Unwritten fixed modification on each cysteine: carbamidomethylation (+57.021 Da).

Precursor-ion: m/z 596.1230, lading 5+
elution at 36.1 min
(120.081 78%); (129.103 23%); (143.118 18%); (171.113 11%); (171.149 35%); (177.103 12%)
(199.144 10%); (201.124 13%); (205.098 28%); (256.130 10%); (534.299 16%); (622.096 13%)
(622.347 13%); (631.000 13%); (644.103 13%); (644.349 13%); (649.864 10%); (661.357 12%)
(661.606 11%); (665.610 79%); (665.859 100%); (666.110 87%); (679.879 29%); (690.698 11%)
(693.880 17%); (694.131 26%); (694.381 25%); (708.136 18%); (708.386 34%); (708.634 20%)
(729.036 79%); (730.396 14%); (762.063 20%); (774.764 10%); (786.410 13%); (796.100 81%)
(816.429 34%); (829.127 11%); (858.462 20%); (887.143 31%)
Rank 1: FGISSVPTKGLSSDNKPM[+15.9949]VNLDKLKER (confidence 90%)
Modified residues: oxidation on M18
Elemental formula: C129H218N36O42S
Calculated monoisotopic mass: 2975.5750 Da
Precursor error: +1.2 ppm
Residues whose order the peaks leave open: F1-G2, P7-D14, N15-K16, M18-R27
Identified fragments: 679.879 -> y11(2+); 534.299 -> y13(3+); 796.100 -> y21(3+); 829.127 -> y22(3+); 887.143 -> y24(3+); 205.098 -> b2; 858.462 -> b17(2+); 177.103 -> a2; 120.081 -> F immonium

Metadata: Sample from Homo sapiens. Digestion of the proteins employed trypsin. The spectra were recorded with HCD fragmentation.